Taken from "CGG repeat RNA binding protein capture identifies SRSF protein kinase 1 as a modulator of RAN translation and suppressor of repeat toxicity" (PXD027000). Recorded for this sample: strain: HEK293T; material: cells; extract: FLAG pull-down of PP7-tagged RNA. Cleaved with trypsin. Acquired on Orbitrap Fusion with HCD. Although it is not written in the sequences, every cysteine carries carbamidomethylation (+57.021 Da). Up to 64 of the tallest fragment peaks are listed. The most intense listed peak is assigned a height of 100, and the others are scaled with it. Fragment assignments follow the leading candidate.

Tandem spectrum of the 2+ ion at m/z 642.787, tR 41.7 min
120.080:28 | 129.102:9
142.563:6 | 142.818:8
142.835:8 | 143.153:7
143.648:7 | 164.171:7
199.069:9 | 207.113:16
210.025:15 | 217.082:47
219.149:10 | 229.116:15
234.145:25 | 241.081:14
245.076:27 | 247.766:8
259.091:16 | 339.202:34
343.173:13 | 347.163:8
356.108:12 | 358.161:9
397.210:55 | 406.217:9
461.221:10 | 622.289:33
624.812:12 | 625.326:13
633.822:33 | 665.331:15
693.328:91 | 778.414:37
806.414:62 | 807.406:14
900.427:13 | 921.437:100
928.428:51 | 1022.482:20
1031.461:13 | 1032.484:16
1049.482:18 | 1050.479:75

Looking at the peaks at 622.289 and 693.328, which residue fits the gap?
The distance between the peaks is 71.039, which fits the residue mass of alanine (A), 71.037.

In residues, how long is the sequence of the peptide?
It has 12 residues.

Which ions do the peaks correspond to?
217.082,y_2-H2O
229.116,LD internal
241.081,EE-H2O internal
245.076,DE internal
259.091,EE internal
347.163,b_7(2+)
358.161,LDE internal
406.217,b_4
461.221,b_9(2+)
622.289,b_6
665.331,a_7
693.328,b_7
778.414,a_8
806.414,b_8
921.437,b_9
1022.482,a_10
1032.484,b_10-H2O
1050.479,b_10

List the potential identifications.
AR[Label:13C(6)]GDSEALDEES
Confidence: confident, 99%

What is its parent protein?
Hepatoma-derived growth factor-related protein 2 (HDGFL2, Q7Z4V5), residues 660 to 671.

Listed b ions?
b4, b6, b7, b8, b9 and b10.

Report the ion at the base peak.
m/z 921.437 is identified as b_9, representing the first 9 residues (ARGDSEALD), charge 1+.